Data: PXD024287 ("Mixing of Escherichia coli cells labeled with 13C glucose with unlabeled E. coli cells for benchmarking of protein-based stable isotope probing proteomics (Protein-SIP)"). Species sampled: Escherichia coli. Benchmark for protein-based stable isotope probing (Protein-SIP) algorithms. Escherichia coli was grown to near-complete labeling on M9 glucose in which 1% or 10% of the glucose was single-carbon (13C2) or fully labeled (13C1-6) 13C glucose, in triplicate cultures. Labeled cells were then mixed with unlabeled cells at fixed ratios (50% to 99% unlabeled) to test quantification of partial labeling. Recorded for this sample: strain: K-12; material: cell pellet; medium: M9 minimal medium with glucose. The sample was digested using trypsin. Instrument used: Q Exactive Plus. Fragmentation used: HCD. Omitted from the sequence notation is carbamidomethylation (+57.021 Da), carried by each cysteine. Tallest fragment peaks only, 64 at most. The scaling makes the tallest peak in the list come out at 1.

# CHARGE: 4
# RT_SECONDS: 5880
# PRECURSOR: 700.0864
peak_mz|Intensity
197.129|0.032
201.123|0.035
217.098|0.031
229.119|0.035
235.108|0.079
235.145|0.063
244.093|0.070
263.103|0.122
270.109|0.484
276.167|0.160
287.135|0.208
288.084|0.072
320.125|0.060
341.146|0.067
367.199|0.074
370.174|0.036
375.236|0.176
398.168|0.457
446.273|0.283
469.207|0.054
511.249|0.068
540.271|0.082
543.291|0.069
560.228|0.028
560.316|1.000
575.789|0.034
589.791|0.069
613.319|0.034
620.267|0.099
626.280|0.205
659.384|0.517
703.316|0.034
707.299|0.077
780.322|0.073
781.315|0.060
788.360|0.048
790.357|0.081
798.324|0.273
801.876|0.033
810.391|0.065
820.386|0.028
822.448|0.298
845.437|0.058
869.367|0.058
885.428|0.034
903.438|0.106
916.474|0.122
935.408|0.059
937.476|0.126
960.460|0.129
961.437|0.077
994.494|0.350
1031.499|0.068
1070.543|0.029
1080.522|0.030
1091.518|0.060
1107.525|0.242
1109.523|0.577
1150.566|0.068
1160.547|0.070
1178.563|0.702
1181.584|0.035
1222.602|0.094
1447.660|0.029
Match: FDGFVHSIGFAPGDQLDGDYVNAVTR
Certainty: 0.99
Calculated monoisotopic mass: 2796.3144 Da
Error: +0.8 ppm
Matched intensity: 80%
Backbone bonds with an ion: 19 of 25
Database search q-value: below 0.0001
Neutral mass: 2796.316 Da
Interpreted peaks:
201.123	int. SI
229.119	int. LD
235.108	a2+
244.093	int. DQ
263.103	b2+
270.109	int. PGD
276.167	y2+
288.084	int. DGD
320.125	b3+
341.146	int. APGD
375.236	y3+
398.168	int. PGDQ
446.273	y4+
511.249	int. PGDQL
543.291	y5-NH3+
560.316	y5+
589.791	b11++
626.280	int. PGDQLD
659.384	y6+
703.316	b6+
788.360	b15++
790.357	b7+
801.876	y15-NH3++
810.391	y15++
822.448	y7+
885.428	b8-H2O+
903.438	b8+
937.476	y8+
960.460	b9+
994.494	y9+
1091.518	y10-H2O+
1107.525	b10+
1109.523	y10+
1150.566	a11+
1160.547	b11-H2O+
1178.563	b11+
1222.602	y11+
1447.660	b14+